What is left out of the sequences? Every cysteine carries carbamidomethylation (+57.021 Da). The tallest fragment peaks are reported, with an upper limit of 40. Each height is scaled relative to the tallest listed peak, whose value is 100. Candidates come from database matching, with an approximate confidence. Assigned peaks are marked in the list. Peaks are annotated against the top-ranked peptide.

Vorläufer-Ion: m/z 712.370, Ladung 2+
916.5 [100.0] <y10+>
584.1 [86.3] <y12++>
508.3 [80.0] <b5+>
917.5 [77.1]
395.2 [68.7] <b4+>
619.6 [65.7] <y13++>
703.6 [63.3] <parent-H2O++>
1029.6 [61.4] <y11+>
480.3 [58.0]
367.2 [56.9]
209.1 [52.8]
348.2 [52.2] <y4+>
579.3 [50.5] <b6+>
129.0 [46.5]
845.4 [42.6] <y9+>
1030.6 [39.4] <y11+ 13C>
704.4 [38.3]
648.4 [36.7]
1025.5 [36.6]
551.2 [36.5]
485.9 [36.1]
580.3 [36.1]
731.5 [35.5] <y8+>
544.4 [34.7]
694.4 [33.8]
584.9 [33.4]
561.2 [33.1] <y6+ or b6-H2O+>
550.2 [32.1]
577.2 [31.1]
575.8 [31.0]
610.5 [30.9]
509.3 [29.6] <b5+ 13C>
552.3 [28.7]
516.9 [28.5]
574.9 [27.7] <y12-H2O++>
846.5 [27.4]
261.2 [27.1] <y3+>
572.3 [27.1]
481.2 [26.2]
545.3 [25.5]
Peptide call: ADAHLANGLNVSGGK
Probability correct: 0.99
Chemical formula: C59H98N20O21
Cleavages seen: 8 of 14
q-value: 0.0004
Order not fixed by the main ion series: A1-D2, G8-V11, G13-K15

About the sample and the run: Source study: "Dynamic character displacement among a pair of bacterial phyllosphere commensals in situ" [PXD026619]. The study covers Rhizobium sp. Leaf68 and Sphingomonas sp. Leaf257. Cleaved with trypsin. Acquisition: HCD on Orbitrap Fusion. Expect fragment mass errors of up to 0.5 m/z.